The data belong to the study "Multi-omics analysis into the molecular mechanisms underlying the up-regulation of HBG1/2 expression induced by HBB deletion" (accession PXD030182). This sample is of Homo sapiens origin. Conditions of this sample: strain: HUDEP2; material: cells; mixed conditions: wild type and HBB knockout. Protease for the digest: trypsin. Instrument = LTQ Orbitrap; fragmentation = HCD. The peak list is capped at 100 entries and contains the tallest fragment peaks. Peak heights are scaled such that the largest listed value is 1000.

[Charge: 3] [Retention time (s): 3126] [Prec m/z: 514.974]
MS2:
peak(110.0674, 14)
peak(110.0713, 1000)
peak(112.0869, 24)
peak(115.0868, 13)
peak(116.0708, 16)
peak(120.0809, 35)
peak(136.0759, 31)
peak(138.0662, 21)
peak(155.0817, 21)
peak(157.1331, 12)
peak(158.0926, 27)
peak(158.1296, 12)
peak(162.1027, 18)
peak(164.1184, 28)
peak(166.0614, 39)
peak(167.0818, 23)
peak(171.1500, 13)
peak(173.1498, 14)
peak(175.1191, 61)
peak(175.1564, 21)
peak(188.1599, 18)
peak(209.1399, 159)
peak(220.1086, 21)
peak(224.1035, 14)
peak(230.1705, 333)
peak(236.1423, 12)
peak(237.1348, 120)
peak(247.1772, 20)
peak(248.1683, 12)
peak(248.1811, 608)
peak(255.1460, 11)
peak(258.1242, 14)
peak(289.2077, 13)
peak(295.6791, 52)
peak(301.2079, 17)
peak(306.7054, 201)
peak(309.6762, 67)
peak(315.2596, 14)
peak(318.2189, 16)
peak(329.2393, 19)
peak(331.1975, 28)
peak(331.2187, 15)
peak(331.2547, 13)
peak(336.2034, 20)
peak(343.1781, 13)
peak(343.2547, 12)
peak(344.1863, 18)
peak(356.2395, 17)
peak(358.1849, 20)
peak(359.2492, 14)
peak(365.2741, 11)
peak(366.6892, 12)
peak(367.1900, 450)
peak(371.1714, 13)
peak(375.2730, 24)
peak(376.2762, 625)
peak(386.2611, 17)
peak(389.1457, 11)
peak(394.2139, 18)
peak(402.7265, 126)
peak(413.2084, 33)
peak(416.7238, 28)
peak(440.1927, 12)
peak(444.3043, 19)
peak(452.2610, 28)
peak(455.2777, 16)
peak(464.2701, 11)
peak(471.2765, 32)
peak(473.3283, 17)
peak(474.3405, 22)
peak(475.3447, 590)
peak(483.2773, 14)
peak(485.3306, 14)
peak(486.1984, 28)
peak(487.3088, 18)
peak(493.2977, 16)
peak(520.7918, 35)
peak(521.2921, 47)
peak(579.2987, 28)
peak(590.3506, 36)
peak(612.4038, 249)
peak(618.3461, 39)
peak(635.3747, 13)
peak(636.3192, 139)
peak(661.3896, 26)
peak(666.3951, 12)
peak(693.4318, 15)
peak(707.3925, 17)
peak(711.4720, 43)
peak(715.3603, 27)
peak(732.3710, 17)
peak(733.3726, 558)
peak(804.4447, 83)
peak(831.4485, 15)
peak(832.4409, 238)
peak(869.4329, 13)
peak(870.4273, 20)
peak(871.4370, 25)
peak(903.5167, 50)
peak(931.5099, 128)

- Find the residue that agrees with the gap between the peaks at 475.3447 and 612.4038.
  With a residue mass of 137.0589, histidine (H) matches the gap of 137.0591.

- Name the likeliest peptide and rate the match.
  [+229.1629]-PGSFDVVHVK[+229.1629]
Match confidence: 99%

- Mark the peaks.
  110.0713 imm(H), 120.0809 imm(F), 209.1399 int. VH-28, 230.1705 whole tag, 237.1348 int. VH, 306.7054 y3^2+, 336.2034 int. VVH, 356.2395 y4^2+, 359.2492 y1-17, 376.2762 y1, 471.2765 b3, 475.3447 y2, 590.3506 a4, 612.4038 y3, 618.3461 b4, 711.4720 y4, 715.3603 b5-18, 733.3726 b5, 804.4447 a6, 832.4409 b6, 903.5167 a7, 931.5099 b7

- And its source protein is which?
  Small ribosomal subunit protein eS4, X isoform (RPS4X, P62701), residues 202 to 211; it is shared, with other genes numbering 1.